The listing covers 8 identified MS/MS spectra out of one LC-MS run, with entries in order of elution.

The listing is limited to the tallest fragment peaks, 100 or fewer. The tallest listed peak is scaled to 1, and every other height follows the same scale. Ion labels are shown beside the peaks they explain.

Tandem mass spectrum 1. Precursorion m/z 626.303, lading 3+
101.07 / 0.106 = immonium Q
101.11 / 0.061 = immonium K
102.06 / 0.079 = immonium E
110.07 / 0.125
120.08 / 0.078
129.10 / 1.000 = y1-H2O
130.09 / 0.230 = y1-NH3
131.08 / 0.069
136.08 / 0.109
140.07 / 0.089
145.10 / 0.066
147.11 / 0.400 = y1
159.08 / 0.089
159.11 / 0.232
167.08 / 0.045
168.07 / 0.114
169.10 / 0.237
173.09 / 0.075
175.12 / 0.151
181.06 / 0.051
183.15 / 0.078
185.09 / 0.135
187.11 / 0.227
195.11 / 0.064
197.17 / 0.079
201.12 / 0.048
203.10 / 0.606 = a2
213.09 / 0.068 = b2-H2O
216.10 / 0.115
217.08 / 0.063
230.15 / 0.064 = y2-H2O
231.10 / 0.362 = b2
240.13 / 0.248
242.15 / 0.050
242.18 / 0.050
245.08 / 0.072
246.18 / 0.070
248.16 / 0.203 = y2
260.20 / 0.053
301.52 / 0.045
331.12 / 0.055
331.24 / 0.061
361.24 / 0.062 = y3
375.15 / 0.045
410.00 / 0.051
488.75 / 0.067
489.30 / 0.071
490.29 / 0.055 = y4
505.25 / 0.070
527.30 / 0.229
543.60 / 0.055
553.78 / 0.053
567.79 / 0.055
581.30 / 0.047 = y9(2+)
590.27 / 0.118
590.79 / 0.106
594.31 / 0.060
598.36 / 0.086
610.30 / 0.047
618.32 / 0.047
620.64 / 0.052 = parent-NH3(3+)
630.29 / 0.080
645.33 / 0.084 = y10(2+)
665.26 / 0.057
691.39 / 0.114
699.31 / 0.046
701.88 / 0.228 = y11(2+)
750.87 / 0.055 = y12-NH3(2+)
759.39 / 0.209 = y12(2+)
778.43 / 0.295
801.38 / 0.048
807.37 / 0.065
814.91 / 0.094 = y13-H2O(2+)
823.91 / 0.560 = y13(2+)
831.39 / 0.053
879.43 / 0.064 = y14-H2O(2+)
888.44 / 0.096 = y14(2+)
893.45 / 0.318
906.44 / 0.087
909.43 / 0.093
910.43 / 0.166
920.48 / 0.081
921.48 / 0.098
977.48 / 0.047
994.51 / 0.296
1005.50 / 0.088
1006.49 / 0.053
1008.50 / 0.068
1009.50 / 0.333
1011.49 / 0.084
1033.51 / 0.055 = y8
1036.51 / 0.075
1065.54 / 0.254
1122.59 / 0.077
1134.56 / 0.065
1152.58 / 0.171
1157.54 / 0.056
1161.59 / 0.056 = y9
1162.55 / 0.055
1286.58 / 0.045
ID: TEEDIQKEREEELTK (very likely)
Cleavages seen: 11 of 14 | Precursor neutral mass: 1875.887 Da

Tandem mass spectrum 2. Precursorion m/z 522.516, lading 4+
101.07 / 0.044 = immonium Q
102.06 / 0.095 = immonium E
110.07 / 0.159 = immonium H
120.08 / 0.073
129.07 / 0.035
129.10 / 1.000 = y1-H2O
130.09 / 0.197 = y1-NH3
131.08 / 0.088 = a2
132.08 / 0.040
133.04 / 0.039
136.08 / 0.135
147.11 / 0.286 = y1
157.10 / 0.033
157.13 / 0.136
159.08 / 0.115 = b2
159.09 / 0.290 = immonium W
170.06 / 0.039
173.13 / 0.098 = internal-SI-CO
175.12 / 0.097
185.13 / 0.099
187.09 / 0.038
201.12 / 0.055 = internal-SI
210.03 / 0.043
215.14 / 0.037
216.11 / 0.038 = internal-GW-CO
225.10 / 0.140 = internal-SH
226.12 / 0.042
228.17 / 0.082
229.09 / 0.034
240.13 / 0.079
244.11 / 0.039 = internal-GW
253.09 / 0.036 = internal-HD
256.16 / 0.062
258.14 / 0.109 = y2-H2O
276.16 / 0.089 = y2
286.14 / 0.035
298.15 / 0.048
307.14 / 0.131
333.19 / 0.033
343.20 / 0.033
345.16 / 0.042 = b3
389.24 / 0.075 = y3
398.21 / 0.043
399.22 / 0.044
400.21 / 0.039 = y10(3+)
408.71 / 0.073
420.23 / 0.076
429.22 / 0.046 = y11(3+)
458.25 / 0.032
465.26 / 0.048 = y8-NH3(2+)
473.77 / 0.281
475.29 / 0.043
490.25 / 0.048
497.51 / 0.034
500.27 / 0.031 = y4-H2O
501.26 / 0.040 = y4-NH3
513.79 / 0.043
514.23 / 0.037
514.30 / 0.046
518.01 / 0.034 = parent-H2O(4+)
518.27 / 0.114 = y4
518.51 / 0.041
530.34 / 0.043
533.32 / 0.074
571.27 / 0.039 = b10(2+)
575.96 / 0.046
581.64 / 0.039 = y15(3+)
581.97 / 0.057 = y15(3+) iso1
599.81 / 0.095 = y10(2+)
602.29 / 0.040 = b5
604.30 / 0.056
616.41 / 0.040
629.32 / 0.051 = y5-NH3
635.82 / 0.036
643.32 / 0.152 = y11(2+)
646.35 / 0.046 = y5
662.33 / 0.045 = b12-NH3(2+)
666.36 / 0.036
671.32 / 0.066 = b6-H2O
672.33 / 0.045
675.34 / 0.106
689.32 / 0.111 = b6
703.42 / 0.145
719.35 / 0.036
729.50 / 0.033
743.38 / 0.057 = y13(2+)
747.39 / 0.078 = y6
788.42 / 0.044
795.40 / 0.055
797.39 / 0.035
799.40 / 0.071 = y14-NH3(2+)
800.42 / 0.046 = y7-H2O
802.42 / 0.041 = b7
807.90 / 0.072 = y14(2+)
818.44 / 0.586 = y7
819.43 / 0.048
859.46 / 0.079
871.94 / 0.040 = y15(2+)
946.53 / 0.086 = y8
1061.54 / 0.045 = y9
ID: TGWKESISHDKATQELEK (near certain)
Cleavages seen: 16 of 17 | Protein: Thymosin beta (DPMN_113171, A0A9D4KH13) | Precursor neutral mass: 2086.035 Da

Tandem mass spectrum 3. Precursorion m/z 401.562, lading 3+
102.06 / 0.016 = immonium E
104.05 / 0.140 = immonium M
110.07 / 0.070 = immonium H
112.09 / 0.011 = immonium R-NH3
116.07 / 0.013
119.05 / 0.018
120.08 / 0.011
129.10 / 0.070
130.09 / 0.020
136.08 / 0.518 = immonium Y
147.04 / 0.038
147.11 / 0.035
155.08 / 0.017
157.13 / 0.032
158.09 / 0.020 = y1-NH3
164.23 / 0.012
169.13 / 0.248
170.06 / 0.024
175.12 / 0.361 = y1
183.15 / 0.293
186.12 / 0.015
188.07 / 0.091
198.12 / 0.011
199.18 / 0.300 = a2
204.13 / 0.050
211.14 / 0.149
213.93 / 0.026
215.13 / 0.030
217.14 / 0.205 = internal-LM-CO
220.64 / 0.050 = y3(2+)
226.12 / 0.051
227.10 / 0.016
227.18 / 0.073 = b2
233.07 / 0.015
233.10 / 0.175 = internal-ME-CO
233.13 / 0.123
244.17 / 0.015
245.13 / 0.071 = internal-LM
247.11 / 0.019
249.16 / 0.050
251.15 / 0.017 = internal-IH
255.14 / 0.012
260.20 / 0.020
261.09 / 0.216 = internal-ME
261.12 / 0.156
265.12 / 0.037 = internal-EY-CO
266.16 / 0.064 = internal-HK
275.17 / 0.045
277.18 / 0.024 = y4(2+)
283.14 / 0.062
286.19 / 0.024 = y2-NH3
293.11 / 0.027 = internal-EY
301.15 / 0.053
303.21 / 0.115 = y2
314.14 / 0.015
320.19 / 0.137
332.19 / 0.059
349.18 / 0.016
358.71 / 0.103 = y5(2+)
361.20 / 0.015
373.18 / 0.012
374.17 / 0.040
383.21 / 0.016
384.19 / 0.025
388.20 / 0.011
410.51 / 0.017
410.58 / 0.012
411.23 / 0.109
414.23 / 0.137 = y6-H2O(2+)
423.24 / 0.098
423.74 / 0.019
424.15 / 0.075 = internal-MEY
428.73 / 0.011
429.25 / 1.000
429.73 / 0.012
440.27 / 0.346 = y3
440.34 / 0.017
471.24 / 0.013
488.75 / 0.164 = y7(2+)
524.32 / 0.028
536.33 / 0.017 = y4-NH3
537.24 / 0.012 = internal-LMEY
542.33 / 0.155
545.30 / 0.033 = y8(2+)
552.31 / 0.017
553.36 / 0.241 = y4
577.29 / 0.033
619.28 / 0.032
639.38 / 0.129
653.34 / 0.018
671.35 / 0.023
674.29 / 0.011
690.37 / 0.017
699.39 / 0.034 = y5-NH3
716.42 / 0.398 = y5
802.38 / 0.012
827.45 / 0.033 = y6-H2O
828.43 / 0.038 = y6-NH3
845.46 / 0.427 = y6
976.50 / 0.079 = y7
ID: ILMEYIHKR (near certain)
Cleavages seen: 8 of 8 | Protein: Ribosomal protein L19 (DPMN_022613, A0A9D4NQE4) | Precursor neutral mass: 1201.664 Da

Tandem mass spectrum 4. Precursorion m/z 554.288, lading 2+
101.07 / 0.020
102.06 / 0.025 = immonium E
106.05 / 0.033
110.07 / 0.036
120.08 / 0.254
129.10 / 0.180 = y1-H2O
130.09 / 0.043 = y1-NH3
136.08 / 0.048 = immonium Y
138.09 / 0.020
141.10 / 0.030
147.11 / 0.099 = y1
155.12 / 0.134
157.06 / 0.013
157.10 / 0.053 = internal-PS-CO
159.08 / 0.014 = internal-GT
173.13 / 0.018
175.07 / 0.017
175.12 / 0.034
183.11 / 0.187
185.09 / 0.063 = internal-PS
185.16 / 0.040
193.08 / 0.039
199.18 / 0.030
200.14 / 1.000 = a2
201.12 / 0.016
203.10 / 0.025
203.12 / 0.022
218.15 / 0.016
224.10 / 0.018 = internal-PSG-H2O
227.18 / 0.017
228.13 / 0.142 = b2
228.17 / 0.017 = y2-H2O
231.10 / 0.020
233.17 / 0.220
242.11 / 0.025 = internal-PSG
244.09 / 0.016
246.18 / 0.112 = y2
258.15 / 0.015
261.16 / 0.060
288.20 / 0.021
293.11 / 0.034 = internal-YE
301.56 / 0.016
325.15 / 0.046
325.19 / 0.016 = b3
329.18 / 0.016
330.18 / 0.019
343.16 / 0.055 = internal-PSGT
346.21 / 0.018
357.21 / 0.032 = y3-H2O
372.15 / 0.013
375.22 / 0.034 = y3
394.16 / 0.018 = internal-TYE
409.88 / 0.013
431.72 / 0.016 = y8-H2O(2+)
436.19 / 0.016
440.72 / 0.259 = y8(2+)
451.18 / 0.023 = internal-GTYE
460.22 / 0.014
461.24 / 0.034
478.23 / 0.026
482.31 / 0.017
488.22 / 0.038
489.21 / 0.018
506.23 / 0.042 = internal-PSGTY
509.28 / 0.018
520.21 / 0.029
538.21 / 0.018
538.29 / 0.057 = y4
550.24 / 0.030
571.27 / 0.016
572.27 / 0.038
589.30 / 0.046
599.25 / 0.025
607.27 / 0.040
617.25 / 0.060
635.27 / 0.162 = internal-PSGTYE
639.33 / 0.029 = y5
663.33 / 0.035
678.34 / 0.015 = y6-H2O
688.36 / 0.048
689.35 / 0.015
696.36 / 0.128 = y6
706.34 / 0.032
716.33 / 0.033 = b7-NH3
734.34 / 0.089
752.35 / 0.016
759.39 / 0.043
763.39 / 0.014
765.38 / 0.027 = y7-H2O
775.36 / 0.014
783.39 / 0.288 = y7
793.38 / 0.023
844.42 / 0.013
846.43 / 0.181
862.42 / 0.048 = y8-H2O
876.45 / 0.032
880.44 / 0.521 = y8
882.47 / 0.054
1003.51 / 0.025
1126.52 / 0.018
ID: NLPSGTYEVK (near certain)
Cleavages seen: 8 of 9 | Protein: Translocon-associated protein subunit delta (DPMN_004582, A0A9D4MRZ3) | Precursor neutral mass: 1106.561 Da

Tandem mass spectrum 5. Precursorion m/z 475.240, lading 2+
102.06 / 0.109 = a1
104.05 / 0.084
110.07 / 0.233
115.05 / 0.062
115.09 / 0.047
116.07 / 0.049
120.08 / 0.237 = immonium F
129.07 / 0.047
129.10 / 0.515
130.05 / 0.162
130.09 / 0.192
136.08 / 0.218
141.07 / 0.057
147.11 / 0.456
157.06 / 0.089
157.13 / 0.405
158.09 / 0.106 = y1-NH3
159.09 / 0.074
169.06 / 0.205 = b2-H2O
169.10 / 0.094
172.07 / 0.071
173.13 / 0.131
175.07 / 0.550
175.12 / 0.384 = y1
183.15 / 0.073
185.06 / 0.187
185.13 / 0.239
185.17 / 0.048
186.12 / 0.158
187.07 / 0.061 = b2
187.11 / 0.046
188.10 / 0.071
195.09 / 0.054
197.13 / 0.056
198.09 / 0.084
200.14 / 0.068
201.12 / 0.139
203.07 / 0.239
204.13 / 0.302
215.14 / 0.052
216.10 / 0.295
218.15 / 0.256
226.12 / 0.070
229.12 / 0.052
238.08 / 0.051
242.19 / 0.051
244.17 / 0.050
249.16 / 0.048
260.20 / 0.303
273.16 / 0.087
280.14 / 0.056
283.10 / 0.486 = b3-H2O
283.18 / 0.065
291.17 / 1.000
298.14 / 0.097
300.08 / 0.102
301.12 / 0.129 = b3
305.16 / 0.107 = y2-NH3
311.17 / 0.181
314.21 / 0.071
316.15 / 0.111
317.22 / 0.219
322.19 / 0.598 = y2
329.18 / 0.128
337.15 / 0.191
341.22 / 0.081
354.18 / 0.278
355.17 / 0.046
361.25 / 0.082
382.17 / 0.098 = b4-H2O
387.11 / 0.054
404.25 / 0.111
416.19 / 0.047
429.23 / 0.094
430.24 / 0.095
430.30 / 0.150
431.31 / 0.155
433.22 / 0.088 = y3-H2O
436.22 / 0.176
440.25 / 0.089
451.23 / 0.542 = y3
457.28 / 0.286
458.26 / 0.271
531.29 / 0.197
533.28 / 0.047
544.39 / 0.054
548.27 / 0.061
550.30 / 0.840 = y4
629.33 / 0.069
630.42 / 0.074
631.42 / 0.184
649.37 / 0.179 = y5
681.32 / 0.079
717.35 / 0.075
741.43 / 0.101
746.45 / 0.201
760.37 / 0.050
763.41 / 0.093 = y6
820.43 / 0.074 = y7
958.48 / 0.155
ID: EGNVVEFR (near certain)
Cleavages seen: 7 of 7 | Protein: non-specific serine/threonine protein kinase (DPMN_000993, A0A9D4MKL8) | Precursor neutral mass: 948.465 Da

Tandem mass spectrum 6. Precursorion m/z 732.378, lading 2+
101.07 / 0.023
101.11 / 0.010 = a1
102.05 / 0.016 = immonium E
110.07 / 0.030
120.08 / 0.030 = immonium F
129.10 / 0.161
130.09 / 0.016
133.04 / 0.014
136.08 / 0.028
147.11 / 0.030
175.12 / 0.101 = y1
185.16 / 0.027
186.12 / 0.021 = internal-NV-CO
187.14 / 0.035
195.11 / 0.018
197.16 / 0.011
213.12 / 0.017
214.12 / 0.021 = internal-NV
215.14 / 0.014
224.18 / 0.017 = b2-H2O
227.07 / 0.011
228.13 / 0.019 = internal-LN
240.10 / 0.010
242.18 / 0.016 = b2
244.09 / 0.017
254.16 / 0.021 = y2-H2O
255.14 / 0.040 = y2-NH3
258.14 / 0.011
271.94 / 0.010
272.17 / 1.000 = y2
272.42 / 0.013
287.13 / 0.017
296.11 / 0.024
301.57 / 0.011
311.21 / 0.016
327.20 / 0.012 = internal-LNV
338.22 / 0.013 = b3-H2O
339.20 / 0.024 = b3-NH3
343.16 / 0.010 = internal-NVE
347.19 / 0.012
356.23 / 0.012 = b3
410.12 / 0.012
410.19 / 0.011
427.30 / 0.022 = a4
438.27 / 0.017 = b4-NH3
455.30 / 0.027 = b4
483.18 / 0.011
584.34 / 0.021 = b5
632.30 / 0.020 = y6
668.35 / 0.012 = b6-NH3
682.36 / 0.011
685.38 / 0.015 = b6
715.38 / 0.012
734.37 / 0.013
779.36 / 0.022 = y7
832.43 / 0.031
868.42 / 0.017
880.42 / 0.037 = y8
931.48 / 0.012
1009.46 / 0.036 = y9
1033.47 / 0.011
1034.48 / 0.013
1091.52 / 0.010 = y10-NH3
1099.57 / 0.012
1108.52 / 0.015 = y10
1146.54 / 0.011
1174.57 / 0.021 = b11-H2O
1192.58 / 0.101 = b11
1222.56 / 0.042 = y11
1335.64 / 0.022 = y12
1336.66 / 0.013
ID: KLNVETFGTSDPR (near certain)
Cleavages seen: 9 of 12 | Protein: Uncharacterized protein (DPMN_170367, A0A9D4DW72) | Precursor neutral mass: 1462.741 Da

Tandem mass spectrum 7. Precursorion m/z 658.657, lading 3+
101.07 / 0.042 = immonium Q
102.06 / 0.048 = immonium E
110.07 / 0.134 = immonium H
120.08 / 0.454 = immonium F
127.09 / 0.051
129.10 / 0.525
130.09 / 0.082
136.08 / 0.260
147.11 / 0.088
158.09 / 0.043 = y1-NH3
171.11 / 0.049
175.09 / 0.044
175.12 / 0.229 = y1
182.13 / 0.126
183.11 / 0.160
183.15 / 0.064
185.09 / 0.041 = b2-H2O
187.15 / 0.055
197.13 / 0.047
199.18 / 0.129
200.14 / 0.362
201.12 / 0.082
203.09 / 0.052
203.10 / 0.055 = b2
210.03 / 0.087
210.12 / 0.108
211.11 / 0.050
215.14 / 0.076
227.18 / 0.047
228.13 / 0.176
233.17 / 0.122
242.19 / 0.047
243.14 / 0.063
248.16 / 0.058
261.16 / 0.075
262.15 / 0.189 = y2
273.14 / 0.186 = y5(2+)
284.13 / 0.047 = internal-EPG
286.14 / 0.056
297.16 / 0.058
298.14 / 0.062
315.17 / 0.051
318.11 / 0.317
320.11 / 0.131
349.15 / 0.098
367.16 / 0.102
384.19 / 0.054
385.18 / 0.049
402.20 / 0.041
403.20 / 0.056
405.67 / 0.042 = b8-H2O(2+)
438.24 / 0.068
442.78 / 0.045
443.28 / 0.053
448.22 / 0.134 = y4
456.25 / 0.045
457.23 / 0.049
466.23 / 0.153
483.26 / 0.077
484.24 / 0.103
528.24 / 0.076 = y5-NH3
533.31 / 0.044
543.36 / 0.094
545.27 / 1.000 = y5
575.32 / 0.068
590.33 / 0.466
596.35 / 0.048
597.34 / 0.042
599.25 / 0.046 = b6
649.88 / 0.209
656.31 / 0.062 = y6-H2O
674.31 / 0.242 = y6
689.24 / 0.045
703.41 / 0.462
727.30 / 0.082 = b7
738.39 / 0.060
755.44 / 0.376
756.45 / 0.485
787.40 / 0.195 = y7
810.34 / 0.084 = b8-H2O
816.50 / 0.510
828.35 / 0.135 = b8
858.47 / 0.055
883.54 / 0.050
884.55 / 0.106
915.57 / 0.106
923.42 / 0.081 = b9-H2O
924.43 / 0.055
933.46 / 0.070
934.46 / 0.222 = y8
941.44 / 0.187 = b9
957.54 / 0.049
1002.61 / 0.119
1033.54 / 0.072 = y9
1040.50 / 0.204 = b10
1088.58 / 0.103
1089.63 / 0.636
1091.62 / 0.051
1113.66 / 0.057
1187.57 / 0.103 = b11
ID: TTSGDHQTIVFLEPGESR (near certain)
Cleavages seen: 12 of 17 | Protein: CD109 antigen (DPMN_173336, A0A9D4E4W8) | Precursor neutral mass: 1972.949 Da
Another precursor seems to contribute: AMDIKPDAIALR (2+, m/z 657.37): b2 203.09, b3 318.11, y5 543.36, y7 755.44, y8 883.54

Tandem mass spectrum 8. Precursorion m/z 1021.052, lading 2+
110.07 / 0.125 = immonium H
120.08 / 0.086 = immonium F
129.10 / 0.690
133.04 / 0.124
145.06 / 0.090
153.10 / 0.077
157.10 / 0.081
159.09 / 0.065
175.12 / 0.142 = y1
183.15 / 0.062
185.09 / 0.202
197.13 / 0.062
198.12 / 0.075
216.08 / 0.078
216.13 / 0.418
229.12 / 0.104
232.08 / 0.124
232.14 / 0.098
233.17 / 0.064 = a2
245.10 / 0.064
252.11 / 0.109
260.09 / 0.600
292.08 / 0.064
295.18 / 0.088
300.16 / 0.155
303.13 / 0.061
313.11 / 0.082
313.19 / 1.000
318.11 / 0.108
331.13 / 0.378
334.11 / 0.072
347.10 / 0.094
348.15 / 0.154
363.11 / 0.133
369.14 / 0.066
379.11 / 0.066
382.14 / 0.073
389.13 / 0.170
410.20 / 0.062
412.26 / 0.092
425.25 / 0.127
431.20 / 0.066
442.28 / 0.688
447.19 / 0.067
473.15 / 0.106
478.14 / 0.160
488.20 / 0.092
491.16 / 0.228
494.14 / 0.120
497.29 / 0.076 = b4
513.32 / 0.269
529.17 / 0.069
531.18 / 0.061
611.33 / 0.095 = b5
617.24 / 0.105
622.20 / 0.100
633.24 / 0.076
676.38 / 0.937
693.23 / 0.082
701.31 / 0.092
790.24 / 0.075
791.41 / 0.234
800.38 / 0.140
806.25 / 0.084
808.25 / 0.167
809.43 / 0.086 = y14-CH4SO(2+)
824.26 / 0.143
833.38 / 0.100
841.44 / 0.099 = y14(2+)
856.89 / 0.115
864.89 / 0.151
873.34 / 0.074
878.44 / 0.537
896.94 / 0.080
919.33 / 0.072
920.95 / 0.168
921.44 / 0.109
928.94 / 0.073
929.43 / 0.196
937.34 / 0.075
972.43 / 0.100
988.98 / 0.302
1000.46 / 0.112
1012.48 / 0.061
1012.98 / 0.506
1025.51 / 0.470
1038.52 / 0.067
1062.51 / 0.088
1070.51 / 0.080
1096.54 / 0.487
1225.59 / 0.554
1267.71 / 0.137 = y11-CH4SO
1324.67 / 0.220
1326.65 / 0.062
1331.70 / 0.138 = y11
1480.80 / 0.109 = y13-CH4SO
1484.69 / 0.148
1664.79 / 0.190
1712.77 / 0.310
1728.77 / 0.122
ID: FLVHNVAELEVLLM(ox)QNR (very likely)
Cleavages seen: 5 of 16 | Protein: 60S ribosomal protein L32 (DPMN_000925, A0A9D4MJ77) | Precursor neutral mass: 2040.089 Da
Another precursor seems to contribute: SGDAC(cam)MADLVPSKPM(ox)C(cam)VEAFSDYAPLGR (3+, m/z 1020.79): b2 145.06, y2 232.14, b3 260.09, b4 331.13, y4 442.28, b5 491.16, y5 513.32, b6 622.20, y6 676.38, b7 693.23, b8 808.25, y8 878.44, y9 1025.51, y10 1096.54, y11 1225.59, y13 1484.69, y15 1728.77

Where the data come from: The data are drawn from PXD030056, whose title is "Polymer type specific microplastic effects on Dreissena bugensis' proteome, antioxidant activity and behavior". The sample was obtained from Dreissena rostriformis bugensis. Protease: trypsin. Source instrument: Q Exactive HF-X.